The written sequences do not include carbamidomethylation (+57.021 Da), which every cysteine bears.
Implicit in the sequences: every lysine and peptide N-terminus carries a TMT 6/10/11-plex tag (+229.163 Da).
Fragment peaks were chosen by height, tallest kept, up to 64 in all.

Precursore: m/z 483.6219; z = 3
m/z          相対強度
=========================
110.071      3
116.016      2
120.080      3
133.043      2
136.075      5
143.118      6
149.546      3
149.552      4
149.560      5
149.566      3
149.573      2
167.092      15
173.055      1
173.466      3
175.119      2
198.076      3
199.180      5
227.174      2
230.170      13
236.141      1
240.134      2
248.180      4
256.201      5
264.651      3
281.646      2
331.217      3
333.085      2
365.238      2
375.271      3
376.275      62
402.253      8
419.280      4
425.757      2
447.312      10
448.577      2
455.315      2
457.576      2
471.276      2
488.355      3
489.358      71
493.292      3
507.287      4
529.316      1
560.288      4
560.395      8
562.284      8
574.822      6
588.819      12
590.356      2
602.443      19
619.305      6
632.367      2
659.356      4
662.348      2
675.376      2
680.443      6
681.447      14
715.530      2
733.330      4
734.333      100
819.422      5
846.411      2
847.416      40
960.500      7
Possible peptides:
#1 TACGDLLIK | confident, 99%
Modified residues: only the fixed ones; Chemical formula: C58[13C]8H115N13[15N]2O18S; Precursor mass error: -2.5 ppm; Cleavages seen: 8 of 8; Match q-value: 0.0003; Order not fixed by the main ion series: none
Peak labels:
ion	m/z
y1 +K	376.275
y2 +I	489.358
y3 +L	602.443
y4 +L	715.530
b1 +T	331.217
b2 +A	402.253
b3 +C	562.284
b4 +G	619.305
b5 +D	734.333
b6 +L	847.416
b7 +L	960.500
a6	819.422
internal GD	173.055
internal LL-CO	199.180
internal LL	227.174
internal CGD	333.085
imm(C(cam))	133.043
tag ion	230.170

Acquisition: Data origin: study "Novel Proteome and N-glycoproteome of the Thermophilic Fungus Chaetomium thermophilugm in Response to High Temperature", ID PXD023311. Species: Thermochaetoides thermophila. Sample conditions: strain: CGMCC 3.17990; material: mycelium; medium: CCM medium; time: 3 days growth; temperature: 30, 50 and 55 °C mixed in one TMT set; fraction: 8. Digestion enzyme: trypsin. How were the spectra acquired? On Q Exactive Plus, using HCD.